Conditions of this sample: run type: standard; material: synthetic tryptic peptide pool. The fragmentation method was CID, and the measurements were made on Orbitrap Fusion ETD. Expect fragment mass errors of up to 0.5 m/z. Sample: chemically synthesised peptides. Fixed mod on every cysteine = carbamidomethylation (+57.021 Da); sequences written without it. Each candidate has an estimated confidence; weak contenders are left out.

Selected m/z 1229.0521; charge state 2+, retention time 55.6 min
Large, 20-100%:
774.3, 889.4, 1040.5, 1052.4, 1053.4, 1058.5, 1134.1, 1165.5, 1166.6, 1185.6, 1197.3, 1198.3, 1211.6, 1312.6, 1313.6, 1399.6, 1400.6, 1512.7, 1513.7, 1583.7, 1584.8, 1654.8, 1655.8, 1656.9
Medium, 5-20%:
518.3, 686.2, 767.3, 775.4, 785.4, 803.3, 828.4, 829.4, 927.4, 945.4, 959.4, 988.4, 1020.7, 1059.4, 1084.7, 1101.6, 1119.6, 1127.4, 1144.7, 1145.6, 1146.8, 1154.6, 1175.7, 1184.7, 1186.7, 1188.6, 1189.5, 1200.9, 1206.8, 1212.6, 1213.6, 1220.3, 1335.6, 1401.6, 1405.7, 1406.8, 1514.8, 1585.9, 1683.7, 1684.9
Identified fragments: 774.3 (y6), 889.4 (y7), 1052.4 (y8), 1165.5 (y9), 1312.6 (y10), 1399.6 (y11), 1512.7 (y12), 1583.7 (y13), 1654.8 (y14), 803.3 (b8), 945.4 (b10), 1058.5 (b11), 1145.6 (b12), 1405.7 (b14), 1683.7 (b16), 686.2 (b7-H2O), 927.4 (b10-H2O), 1040.5 (b11-H2O), 1127.4 (b12-H2O), 1220.3 (p-H2O²⁺), 1053.4 (y8 M+1), 1059.4 (b11 M+1), 1166.6 (y9 M+1), 1313.6 (y10 M+1), 1400.6 (y11 M+1), 1406.8 (b14 M+1), 1513.7 (y12 M+1), 1584.8 (y13 M+1), 1655.8 (y14 M+1), 1684.9 (b16 M+1)
What it could be: {"VN[Deamidated]GDDDSVAALSFLYDYYM[Oxidation]GPK": "fair"}
Observed mass: 2456.090 Da